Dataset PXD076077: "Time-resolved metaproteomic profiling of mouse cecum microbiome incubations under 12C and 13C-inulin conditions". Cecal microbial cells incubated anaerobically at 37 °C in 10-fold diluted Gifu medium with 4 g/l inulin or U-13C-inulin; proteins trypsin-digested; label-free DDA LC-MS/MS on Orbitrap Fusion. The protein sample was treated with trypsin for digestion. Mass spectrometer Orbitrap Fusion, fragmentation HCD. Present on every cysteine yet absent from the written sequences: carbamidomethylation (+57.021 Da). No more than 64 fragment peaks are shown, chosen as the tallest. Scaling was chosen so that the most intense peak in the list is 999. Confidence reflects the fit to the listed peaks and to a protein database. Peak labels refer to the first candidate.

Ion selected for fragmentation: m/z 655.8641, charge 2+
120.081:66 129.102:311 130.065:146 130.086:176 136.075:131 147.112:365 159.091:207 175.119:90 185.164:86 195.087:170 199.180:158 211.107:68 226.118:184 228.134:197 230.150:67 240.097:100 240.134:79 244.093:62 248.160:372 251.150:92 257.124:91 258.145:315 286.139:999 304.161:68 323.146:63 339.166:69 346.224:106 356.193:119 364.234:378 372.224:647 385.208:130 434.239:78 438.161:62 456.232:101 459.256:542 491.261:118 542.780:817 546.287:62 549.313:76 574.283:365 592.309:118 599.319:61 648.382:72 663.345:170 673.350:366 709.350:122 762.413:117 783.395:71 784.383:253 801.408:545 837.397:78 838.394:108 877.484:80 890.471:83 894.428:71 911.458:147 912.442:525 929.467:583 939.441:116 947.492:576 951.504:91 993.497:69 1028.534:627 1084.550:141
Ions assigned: 147.11: y1 | 248.16: y2 | 434.24: y3 | 491.26: y4 | 592.31: y5 | 663.35: y6 | 762.41: y7 | 890.47: y8 | 947.49: y9 | 1084.55: y10 | 542.78: y10++ | 599.32: y11++ | 364.23: b3 | 549.31: b5 | 648.38: b6 | 877.48: b9 | 129.10: y1-H2O | 130.09: y1-NH3 | 230.15: y2-H2O | 346.22: b3-H2O | 199.18: a2 | 323.15: int(HGQ) | 356.19: int(GQVA) | 159.09: imm. W
Best match: LLHGQVATGWTK (prob. 0.99)
Modifications: none | Formula: C60H95N17O16 | Calculated monoisotopic mass: 1309.7143 Da | Error: -0.5 ppm | Intensity explained: 36% | Cleavages seen: 11 of 11 | Order not fixed by the main ion series: none